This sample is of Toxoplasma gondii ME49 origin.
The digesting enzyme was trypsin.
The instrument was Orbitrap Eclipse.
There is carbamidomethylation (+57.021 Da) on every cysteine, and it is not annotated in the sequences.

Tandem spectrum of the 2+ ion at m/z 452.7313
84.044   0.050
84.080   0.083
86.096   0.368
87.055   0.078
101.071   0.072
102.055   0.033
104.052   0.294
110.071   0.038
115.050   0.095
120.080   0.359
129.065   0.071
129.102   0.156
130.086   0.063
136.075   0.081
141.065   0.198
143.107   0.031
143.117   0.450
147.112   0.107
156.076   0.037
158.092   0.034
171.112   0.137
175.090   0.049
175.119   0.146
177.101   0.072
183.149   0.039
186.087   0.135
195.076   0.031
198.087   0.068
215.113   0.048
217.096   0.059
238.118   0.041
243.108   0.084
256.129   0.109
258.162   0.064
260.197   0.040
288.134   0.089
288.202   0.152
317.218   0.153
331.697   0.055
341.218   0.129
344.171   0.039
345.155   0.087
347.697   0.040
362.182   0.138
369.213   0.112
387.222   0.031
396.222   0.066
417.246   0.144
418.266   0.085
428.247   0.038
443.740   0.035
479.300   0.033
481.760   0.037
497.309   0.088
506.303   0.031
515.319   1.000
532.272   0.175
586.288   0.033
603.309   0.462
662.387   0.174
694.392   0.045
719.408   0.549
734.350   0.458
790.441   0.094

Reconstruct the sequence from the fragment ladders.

The precursor, m/z 452.7313 with charge state 2+, has neutral mass 903.448 Da.

y ladder (C-terminus first), start = water + proton (19.018):
y1 175.119: +156.101 = R
y2 288.202: +113.083 = L/I
y3 417.246: +129.044 = E
y4 532.272: +115.026 = D
y5 603.309: +71.037 = A
y6 734.350: +131.041 = M
MH+ minus the last y ion: 170.11 = maybe A + V, or G + L/I; order not shown

What the steps support is <gap 170.11>MADELR; they leave the rest open. Read L as L or I.

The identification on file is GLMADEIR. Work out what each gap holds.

GL accounts for the 170.11 gap (calc. 170.106).
The whole peptide comes to 903.448 Da, against 903.448 measured.

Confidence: 99%
Peak identities: 84.044: imm E-18, 86.096: imm L/I, 102.055: imm E, 104.052: imm M, 143.117: a2, 158.092: y1-17, 171.112: b2, 175.119: y1, 288.202: y2, 417.246: y3, 532.272: y4, 586.288: y5-17, 603.309: y5, 734.350: y6